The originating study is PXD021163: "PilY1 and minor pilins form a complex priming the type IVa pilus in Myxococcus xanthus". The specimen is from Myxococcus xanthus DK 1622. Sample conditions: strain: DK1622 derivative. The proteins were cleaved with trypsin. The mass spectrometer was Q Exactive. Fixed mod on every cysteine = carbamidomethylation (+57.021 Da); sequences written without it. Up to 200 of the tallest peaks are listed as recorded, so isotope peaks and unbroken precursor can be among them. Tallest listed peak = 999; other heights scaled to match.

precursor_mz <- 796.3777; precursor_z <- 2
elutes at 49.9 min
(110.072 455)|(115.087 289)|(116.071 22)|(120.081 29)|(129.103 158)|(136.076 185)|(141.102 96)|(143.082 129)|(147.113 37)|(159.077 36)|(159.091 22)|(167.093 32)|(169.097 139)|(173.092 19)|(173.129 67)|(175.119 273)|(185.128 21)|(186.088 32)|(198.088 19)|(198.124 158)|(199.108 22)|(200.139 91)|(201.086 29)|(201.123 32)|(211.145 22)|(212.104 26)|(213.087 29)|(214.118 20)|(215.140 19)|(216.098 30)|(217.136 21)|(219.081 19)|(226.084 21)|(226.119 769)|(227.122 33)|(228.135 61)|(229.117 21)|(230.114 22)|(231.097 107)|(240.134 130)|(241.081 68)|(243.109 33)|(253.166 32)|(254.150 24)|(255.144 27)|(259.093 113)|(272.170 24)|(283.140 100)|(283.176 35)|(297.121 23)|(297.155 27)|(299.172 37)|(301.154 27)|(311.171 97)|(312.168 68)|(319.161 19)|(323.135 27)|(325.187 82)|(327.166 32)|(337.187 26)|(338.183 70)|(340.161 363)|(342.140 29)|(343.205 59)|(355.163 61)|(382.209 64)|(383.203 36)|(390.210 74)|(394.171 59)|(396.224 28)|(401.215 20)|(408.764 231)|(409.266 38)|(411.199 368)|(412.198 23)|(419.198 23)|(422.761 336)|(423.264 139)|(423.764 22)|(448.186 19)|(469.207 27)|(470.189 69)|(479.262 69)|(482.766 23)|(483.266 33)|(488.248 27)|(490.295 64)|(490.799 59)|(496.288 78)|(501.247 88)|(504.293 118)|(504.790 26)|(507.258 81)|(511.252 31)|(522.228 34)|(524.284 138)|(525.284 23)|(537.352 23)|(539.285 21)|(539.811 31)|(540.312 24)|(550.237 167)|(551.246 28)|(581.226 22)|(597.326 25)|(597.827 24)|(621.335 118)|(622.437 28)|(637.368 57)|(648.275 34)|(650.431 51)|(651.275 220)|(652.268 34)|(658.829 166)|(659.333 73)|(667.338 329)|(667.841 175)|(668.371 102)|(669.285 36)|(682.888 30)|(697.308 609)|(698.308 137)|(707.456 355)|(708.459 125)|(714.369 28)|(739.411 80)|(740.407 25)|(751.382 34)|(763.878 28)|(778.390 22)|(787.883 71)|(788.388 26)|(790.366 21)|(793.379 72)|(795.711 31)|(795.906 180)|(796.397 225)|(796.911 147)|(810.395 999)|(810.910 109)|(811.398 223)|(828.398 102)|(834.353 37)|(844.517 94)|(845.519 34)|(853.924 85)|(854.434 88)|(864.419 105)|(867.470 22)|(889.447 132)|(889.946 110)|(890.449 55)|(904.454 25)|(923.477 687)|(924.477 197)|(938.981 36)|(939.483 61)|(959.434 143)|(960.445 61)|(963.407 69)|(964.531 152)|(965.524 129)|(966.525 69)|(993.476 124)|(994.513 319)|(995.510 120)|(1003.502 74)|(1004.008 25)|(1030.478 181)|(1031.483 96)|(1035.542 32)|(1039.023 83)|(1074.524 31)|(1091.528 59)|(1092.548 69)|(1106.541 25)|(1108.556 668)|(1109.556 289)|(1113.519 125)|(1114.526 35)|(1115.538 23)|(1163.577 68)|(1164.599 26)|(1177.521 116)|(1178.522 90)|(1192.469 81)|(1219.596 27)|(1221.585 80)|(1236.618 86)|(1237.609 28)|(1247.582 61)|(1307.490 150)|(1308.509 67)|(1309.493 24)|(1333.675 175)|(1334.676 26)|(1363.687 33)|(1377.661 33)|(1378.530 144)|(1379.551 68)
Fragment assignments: y1 +R 175.119 | y3 +NT 390.210 | y4 +C 550.237 | y5 +F 697.308 | y6 +I 810.395 | y7 +I 923.477 | y8 +A 994.513 | y9 +N 1108.556 | y10 +Q 1236.618 | y11 +P 1333.675 | y11^2 667.338 | b2 +EE 259.093 | b6 669.285 | y9-NH3 1091.528 | y10-NH3 1219.596 | y11-NH3^2 658.829 | b2-H2O 241.081 | b5-NH3 581.226 | b6-H2O 651.275 | a2 231.097 | internal NAI 299.172 | internal PQN 340.161 | internal EPQ 355.163 | internal PQNA 411.199 | internal EPQN 469.207 | internal PQNAI 524.284 | internal PQNAII 637.368 | imm. F 120.081 | internal PQNAI iso1 525.284 | y11-NH3^2 iso1 659.333 | y11^2 iso1 667.841 | y5 iso1 698.308 | y6 iso1 811.398 | y7 iso1 924.477 | y8 iso1 995.510 | y9 iso1 1109.556 | y11 iso1 1334.676
Putative peptide: EEPQNAIIFCNTR
Estimated probability: 99%
Chemical formula: C67H106N20O23S
Precursor error: -3.3 ppm
Bond coverage: 10 of 12
Protein: ATP-dependent helicase, DEAD/DEAH-box family (dedA, Q1D015)
Position in protein: 266-278
Organism: Myxococcus xanthus
Neutral mass: 1590.741 Da